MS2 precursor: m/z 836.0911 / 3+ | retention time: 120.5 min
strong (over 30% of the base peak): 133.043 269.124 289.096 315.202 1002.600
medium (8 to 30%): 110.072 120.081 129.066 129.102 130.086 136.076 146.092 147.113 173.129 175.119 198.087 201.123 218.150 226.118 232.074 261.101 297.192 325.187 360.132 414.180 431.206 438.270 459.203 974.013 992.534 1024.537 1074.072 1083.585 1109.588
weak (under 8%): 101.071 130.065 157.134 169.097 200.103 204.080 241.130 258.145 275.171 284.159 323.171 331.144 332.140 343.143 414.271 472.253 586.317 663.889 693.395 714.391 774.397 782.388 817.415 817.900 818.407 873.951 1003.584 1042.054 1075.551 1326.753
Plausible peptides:
* AGC[+57.0215]AVTSLLASELTKDDAM[+15.9949]AAVPAK [0.90]
Modified residues: carbamidomethylation on C3 and oxidation on M19
Formula: C105H180N28O38S2
Bonds covered: 11 of 24
Organism: Homo sapiens
Precursor neutral mass: 2505.251 Da
Annotated peaks: y3 315.202, b3 289.096, immonium C(cam) 133.043, b4 360.132, y20^2 1024.537, y1 147.113, y1-H2O 129.102, y2-NH3 201.123, y3-H2O 297.192, a5 431.206, y20-CH4SO^2 992.534, y2 218.150, b5 459.203, y21^2 1074.072, a3 261.101, int C[+57.0215]A 232.074, y19^2 974.013, b2 129.066, y1-NH3 130.086, y22^2 1109.588, y17^2 873.951, int C[+57.0215]AV 331.144, y4 414.271, a2 101.071, y16^2 817.415, int PA 169.097, a4 332.140, int C[+57.0215]A-CO 204.080

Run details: This one is from Homo sapiens. Sample conditions: strain: primary erythroid progenitor (CFU-E) cells; material: whole cell lysate; clinical group: healthy donor; treatment: unstimulated, growth factor deprived; method: label-free LC-MS/MS, Q Exactive. Digestion enzyme: trypsin. Fragmentation | HCD.